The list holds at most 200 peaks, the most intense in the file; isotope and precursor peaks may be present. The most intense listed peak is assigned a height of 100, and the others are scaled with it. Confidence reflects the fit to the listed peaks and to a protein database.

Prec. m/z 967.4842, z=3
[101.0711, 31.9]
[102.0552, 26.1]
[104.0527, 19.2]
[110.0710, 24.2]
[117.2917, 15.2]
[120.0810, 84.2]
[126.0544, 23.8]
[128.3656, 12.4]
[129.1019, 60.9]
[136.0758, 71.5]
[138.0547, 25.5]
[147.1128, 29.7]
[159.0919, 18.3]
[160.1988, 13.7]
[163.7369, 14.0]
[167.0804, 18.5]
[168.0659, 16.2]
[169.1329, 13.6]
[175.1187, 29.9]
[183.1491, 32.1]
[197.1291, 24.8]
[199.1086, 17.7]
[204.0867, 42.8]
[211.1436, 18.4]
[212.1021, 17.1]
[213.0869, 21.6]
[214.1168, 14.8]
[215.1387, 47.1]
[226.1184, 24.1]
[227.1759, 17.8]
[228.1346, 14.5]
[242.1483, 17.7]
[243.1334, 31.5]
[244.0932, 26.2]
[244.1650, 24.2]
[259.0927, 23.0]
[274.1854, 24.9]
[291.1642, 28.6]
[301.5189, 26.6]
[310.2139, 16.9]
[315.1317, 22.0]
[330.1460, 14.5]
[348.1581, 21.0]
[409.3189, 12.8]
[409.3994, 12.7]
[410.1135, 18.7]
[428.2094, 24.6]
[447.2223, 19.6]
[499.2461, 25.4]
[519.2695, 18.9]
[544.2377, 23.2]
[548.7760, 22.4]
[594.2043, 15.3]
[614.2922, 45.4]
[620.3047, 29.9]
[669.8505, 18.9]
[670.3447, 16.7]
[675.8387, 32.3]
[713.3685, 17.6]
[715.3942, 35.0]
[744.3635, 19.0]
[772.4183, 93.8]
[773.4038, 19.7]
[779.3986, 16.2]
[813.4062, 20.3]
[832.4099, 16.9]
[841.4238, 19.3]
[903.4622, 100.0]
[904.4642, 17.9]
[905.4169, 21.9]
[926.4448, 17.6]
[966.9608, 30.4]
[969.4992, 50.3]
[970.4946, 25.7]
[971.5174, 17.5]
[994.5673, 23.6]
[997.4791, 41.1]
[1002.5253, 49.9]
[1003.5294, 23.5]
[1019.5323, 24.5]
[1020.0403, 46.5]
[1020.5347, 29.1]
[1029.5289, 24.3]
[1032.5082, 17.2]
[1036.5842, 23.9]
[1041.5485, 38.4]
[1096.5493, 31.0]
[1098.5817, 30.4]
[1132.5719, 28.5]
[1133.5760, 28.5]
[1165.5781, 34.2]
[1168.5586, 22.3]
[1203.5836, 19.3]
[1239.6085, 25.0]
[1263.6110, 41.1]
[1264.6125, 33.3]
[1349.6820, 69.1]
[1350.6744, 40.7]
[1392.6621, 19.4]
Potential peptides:
#1 ELPDEDKVELAVVNPSYVMGPVLN(+0.98)GSK	85%
#2 another sequence or form	15%
Modified residues: deamidation on N24; Theoretical neutral mass: 2899.4525 Da; Mass error: -7.5 ppm; Share of listed intensity explained: 34%; Bonds covered: 14 of 26; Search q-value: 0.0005; Residues whose order the peaks leave open: E1-L2, P3-V8, E9-L10, V13-N14, P15-S16, P21-V22, L23-N24, G25-S26
Assigned peaks: a1 at 102.0552; Imm-M at 104.0527; y1-H2O at 129.1019; Imm-Y at 136.0758; y1 at 147.1128; a2 at 215.1387; b2 at 243.1334; y3 at 291.1642; int(PVL) at 310.2139; int(PSYV) at 447.2223; y5 at 519.2695; b11 2+ at 620.3047; b12 2+ at 669.8505; y7 at 715.3942; y8 at 772.4183; y9 at 903.4622; y9 M+1 at 904.4642; b8 at 926.4448; y10 at 1002.5253; y10 M+1 at 1003.5294; y11 at 1165.5781; b10 at 1168.5586; b11 at 1239.6085; y13 at 1349.6820; y13 M+1 at 1350.6744

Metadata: The biological material was derived from Dreissena rostriformis bugensis. Sample conditions: material: digestive gland. For digestion, trypsin was used. Acquisition instrument: Q Exactive HF-X.